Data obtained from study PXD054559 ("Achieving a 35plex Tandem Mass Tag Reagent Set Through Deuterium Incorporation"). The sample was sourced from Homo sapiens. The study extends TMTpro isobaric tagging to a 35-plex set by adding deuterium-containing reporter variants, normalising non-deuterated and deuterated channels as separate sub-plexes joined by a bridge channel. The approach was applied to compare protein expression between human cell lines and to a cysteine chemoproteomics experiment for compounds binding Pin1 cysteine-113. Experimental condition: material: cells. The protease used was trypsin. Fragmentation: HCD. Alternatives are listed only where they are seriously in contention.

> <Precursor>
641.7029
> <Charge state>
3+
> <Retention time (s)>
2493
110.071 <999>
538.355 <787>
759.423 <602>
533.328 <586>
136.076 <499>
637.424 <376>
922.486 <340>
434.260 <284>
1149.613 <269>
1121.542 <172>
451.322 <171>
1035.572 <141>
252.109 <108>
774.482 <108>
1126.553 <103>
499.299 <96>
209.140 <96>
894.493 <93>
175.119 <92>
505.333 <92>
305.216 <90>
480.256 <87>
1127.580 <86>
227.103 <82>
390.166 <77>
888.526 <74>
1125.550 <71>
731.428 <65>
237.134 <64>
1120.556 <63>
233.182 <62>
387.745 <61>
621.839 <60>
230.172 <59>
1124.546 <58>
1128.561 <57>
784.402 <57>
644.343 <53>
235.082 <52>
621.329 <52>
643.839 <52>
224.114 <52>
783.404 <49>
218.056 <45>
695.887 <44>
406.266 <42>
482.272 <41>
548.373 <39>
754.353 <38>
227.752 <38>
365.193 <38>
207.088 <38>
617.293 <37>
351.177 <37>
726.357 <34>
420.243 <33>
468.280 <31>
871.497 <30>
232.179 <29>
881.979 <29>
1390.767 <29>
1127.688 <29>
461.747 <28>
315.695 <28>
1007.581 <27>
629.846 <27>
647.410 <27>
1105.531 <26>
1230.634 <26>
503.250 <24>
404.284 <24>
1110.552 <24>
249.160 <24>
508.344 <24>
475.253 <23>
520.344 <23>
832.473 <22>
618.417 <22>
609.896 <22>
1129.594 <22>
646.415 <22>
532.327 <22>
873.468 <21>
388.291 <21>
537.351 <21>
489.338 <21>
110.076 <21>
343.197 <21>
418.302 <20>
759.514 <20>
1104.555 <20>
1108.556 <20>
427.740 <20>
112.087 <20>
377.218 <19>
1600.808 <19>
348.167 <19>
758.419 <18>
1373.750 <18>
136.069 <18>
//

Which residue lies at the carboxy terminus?
Residue: lysine (K).

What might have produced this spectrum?
(tmtpro)-EVPEYLNHVSK(tmtpro)
Posterior probability: 99%
Could also be: -

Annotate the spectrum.
y(1) 451.32, y(2) 538.36, y(3) 637.42, y(4) 774.48, y(4)^2+ 387.75, y(5) 888.53, y(9) 1390.77, y(9)^2+ 695.89, b(1) 434.26, b(2) 533.33, b(4) 759.42, b(5) 922.49, b(6) 1035.57, b(7) 1149.61, b(8)^2+ 643.84, y(2)-H2O 520.34, y(5)-NH3 871.50, y(9)-NH3 1373.75, a(1) 406.27, a(2) 505.33, a(4) 731.43, a(5) 894.49, a(6) 1007.58, int. HV-CO 209.14, int. NH-CO 224.11, int. PE 227.10, int. HV 237.13, int. NH 252.11, int. NHV 351.18, int. LNH 365.19, int. PEY 390.17, int. PEYL 503.25, int. PEYLN 617.29, int. PEYLNH 754.35, imm H 110.07, imm Y 136.08, tag ion 305.22, b(8)^2+ isotope 644.34

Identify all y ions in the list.
y1, y2, y3, y4, y5 and y9.

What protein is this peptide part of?
Cullin-4A (CUL4A, Q13619), residues 255 to 265.